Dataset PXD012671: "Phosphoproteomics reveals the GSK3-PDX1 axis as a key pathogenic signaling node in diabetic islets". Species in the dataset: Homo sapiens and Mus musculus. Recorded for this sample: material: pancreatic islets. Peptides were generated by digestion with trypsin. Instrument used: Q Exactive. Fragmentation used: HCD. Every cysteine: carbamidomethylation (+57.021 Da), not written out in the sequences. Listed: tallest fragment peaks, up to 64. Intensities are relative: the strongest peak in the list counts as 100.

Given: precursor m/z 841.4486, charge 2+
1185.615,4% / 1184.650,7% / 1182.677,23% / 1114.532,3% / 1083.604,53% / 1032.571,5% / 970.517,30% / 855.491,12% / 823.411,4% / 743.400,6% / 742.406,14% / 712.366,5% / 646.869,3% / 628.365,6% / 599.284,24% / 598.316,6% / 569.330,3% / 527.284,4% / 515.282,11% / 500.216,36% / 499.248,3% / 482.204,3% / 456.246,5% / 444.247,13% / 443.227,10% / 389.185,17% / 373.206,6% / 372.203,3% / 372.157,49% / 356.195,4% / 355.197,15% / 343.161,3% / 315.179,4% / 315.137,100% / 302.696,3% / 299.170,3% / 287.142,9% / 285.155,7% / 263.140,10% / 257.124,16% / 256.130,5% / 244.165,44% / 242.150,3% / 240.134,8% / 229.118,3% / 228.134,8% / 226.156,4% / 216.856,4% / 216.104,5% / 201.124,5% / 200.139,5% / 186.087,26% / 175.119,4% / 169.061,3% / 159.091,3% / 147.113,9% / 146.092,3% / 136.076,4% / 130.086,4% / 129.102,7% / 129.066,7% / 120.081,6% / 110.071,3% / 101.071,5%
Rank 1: M(ox)IAGQ(-nh3)VLDINLAAEPK [35%]
Assigned peaks:
1185.615,4% <n/a> / 1184.650,7% <n/a> / 1182.677,23% <y11> / 1114.532,3% <n/a> / 1083.604,53% <y10> / 1032.571,5% <n/a> / 970.517,30% <y9> / 855.491,12% <y8> / 823.411,4% <n/a> / 743.400,6% <n/a> / 742.406,14% <y7> / 712.366,5% <b7> / 646.869,3% <n/a> / 628.365,6% <y6> / 599.284,24% <b6> / 598.316,6% <n/a> / 569.330,3% <n/a> / 527.284,4% <n/a> / 515.282,11% <y5> / 500.216,36% <b5> / 499.248,3% <n/a> / 482.204,3% <b5-H2O> / 456.246,5% <int(LDIN)> / 444.247,13% <y4> / 443.227,10% <n/a> / 389.185,17% <b4> / 373.206,6% <y3> / 372.203,3% <n/a> / 372.157,49% <n/a> / 356.195,4% <n/a> / 355.197,15% <y3-H2O> / 343.161,3% <int(DIN)> / 315.179,4% <n/a> / 315.137,100% <n/a> / 302.696,3% <n/a> / 299.170,3% <int(NLA)> / 287.142,9% <n/a> / 285.155,7% <n/a> / 263.140,10% <n/a> / 257.124,16% <n/a> / 256.130,5% <n/a> / 244.165,44% <y2> / 242.150,3% <int(IAG)> / 240.134,8% <n/a> / 229.118,3% <int(LD)> / 228.134,8% <int(IN)> / 226.156,4% <y2-H2O> / 216.856,4% <n/a> / 216.104,5% <n/a> / 201.124,5% <int(LD-CO)> / 200.139,5% <int(IN-CO)> / 186.087,26% <n/a> / 175.119,4% <n/a> / 169.061,3% <int(GQ(-nh3))> / 159.091,3% <n/a> / 147.113,9% <y1> / 146.092,3% <n/a> / 136.076,4% <n/a> / 130.086,4% <y1-NH3> / 129.102,7% <y1-H2O> / 129.066,7% <int(AG)> / 120.081,6% <n/a> / 110.071,3% <n/a> / 101.071,5% <int(AG-CO)>